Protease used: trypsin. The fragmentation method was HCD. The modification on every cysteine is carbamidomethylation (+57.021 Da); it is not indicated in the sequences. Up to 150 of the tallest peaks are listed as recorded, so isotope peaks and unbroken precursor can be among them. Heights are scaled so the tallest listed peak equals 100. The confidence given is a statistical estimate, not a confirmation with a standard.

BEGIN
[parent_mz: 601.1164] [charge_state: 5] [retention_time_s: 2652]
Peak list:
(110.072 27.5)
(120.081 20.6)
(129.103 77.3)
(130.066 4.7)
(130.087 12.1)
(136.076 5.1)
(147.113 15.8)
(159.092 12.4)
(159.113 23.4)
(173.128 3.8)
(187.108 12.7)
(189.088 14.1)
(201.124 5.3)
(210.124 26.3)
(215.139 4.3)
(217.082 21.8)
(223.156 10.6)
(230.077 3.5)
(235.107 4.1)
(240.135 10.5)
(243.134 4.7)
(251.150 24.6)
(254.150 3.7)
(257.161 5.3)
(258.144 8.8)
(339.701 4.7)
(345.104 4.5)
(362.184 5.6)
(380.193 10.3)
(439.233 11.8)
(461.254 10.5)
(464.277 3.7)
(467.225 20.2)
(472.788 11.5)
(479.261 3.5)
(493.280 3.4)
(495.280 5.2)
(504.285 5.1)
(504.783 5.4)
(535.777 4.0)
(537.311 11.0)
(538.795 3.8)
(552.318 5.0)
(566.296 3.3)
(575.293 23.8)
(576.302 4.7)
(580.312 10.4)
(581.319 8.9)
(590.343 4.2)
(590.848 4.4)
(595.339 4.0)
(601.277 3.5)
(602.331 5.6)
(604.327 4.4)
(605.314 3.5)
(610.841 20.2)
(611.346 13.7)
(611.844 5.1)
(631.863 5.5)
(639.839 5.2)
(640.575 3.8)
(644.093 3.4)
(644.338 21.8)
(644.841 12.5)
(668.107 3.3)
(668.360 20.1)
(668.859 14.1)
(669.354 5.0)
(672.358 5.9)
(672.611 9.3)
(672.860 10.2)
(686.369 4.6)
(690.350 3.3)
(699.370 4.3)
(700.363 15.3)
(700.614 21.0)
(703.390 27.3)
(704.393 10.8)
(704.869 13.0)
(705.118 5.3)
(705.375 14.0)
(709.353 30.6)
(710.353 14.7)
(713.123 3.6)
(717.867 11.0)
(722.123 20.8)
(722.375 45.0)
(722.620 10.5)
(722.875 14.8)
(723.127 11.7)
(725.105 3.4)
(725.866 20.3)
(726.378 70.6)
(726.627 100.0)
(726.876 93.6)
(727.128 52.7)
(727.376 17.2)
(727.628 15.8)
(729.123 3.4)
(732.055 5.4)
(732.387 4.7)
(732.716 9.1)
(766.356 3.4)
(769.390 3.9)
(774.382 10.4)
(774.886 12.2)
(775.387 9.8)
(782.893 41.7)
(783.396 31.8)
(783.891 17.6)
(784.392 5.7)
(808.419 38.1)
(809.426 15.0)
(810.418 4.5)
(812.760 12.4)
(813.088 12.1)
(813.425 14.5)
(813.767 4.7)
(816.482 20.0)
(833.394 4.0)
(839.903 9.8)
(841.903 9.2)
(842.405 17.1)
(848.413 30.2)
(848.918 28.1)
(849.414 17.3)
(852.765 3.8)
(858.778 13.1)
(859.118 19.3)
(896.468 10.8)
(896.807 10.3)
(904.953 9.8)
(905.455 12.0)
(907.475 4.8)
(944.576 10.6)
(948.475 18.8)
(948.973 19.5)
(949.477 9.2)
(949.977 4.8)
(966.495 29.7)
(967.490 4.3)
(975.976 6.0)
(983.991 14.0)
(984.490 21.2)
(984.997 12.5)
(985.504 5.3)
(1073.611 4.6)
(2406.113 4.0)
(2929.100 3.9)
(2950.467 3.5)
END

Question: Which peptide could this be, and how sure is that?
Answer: VSELHLEVKASLMNDDFEKIKNWQK
Est. probability: 99%

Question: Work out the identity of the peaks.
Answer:
110.072,H immonium
120.081,F immonium
129.103,y1-H2O
130.087,y1-NH3
147.113,y1
159.092,W immonium
159.113,a2
187.108,b2
257.161,y2-H2O
258.144,y2-NH3
345.104,NDD internal
362.184,ELH-H2O internal
380.193,ELH internal
461.254,y3
464.277,y7-NH3++
467.225,SELH internal
472.788,y7++
479.261,HLEV internal
493.280,ELHL internal
537.311,y8++
566.296,b5
575.293,y4
610.841,y9++
611.346,y9++ M+1
611.844,y9++ M+2
668.360,y10++
668.859,y10++ M+1
669.354,y10++ M+2
686.369,y5-NH3
703.390,y5
704.393,y5 M+1
725.866,y11++
732.055,y18+++
732.387,y18+++ M+1
732.716,y18+++ M+2
774.382,y12-NH3++
774.886,y12-NH3++ M+1
775.387,y12-NH3++ M+2
782.893,y12++
783.396,y12++ M+1
783.891,y12++ M+2
784.392,y12++ M+3
808.419,b7
809.426,b7 M+1
812.760,y20+++
813.088,y20+++ M+1
813.425,y20+++ M+2
816.482,y6
839.903,y13-NH3++
848.413,y13++
848.918,y13++ M+1
849.414,y13++ M+2
904.953,y14++
905.455,y14++ M+1
907.475,b8
944.576,y7
948.475,y15++
948.973,y15++ M+1
949.477,y15++ M+2
949.977,y15++ M+3
983.991,y16++
984.490,y16++ M+1
984.997,y16++ M+2
985.504,y16++ M+3
1073.611,y8

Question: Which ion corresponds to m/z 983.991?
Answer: The peak at m/z 983.991 is the ion y16++, which here means the last 16 residues (ASLMNDDFEKIKNWQK), charge 2+.

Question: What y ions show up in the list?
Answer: y1, y3, y4, y5, y6, y7, y8, y9, y10, y11, y12, y13, y14, y15, y16, y18 and y20.